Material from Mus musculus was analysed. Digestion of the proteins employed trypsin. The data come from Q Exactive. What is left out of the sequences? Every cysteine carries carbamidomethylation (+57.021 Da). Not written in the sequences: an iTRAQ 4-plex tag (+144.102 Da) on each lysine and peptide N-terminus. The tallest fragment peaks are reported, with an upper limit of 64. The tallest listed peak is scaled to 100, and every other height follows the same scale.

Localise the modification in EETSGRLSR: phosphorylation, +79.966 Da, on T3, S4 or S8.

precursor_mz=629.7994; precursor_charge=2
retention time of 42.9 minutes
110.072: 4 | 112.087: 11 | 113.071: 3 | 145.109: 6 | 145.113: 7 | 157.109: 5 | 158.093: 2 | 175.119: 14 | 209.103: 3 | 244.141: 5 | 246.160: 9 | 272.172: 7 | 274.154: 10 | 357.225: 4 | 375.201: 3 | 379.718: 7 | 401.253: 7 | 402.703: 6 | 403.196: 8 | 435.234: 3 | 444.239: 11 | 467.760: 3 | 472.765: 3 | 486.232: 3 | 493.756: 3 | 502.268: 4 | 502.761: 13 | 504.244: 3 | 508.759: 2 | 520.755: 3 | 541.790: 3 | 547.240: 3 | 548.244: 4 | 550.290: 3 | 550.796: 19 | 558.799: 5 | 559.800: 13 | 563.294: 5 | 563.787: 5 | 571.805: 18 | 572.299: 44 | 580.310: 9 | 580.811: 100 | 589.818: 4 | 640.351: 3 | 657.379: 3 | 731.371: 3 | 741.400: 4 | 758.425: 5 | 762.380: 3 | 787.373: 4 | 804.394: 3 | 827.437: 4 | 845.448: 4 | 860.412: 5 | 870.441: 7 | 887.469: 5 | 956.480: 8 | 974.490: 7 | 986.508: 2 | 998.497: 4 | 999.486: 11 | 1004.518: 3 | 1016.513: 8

S8 accounts for b6++ at 402.703 and b6 at 804.394, which S4 cannot do. It is S8, and not T3, that fits b6++ at 402.703, b3 at 504.244 and b6 at 804.394. Site = S8; peptide = EETSGRLS(+79.97)R.

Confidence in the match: 99%
Identified fragments: p-H3PO4++ 580.811, y1 175.119, y8-H3PO4++ 444.239, imm R-NH3 112.087, b1 274.154, a1 246.160, b2 403.196, y7-H3PO4++ 379.718, tag ion 145.109, b6++ 402.703, y1-H2O 157.109, y2-H3PO4 244.141, y8-H3PO4 887.469, y7-H3PO4 758.425, b6-NH3 787.373, y3-H3PO4 357.225, b3-H2O 486.232, b6 804.394, b3 504.244, a2 375.201, y6-H3PO4 657.379, b8-H3PO4++ 493.756, y1-NH3 158.093, b8-H3PO4 986.508